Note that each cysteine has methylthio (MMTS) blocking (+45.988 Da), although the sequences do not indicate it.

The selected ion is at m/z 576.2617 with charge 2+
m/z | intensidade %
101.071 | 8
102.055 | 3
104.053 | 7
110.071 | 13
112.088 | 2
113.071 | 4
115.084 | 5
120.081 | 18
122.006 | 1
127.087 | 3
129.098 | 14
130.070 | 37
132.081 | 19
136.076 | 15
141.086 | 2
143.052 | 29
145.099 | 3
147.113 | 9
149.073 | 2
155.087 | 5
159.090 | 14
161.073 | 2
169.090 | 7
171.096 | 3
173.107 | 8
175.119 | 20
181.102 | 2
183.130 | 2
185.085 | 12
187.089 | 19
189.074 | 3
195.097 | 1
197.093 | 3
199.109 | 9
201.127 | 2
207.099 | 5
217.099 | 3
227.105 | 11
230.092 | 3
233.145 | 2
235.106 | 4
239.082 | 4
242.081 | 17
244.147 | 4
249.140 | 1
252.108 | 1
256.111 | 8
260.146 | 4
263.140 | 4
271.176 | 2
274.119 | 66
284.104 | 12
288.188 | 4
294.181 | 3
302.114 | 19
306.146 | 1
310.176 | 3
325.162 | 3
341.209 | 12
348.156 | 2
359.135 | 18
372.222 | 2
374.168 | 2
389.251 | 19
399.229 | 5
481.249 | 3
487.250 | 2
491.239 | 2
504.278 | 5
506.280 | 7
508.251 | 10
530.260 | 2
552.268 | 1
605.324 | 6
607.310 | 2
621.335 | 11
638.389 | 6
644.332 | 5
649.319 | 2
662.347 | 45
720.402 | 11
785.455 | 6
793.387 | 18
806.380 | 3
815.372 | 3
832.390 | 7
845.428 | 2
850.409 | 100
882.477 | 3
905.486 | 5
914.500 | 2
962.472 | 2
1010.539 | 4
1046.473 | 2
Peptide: DWGMGTDTLR - high
PTMs: none
Elemental formula: C48H74N14O17S
Theoretical neutral mass: 1150.5077 Da
Precursor mass error: +1.0 ppm
Backbone bonds with an ion: 7 of 9
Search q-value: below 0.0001
From protein: Sarcoplasmic/endoplasmic reticulum calcium ATPase 3 (ATP2A3, Q9YGL9)
Residues: 551-560
Taxon: Gallus gallus
Precursor neutral mass: 1150.509 Da
Explained peaks: 175.119: y1; 389.251: y3; 504.278: y4; 605.324: y5; 662.347: y6; 793.387: y7; 850.409: y8; 302.114: b2; 359.135: b3; 271.176: y2-NH3; 372.222: y3-NH3; 487.250: y4-NH3; 644.332: y6-H2O; 832.390: y8-H2O; 284.104: b2-H2O; 274.119: a2; 104.053: imm(M); 112.088: imm(R-NH3); 159.090: imm(W)

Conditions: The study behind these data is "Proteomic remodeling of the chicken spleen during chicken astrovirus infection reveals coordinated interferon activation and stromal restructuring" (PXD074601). The origin of the sample is Gallus gallus. The study asks how chicken astrovirus infection, linked to white chick syndrome, changes the spleen proteome. Twenty-one-day-old specific-pathogen-free White Leghorn chickens were orally infected with the virus or given PBS, and spleens taken 4 days later were compared by label-free quantitative proteomics and integrated with earlier RNA-seq data. Recorded for this sample: strain: specific-pathogen-free White Leghorn; material: spleen; time: 4 days post-infection. Peptides were produced with trypsin as the protease. The experiment used Q Exactive as its mass spectrometer.